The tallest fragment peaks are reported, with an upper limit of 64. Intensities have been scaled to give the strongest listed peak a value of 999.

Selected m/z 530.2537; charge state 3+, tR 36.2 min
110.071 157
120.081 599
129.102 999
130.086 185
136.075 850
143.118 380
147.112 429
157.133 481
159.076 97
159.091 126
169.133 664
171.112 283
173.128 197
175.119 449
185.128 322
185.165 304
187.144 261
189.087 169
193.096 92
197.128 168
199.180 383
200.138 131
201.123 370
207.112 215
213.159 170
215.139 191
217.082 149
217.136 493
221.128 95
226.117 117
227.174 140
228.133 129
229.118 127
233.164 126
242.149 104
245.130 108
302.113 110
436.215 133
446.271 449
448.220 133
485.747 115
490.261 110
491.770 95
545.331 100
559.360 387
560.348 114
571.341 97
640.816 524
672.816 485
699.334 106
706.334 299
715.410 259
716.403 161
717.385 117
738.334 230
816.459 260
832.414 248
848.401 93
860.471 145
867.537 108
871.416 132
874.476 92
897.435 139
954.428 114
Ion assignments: 120.081 imm. F, 129.102 y1-H2O, 130.086 y1-NH3, 136.075 imm. Y, 147.112 y1, 217.136 a2, 245.130 b2, 302.113 internal GPM(+15.99), 448.220 y4, 640.816 y11-CH4SO^2+, 672.816 y11^2+, 706.334 y12-CH4SO^2+, 738.334 y12^2+
Ranking:
1. LMFDRSEVYGPM(+15.99)K (0.35)

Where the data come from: Digested with trypsin.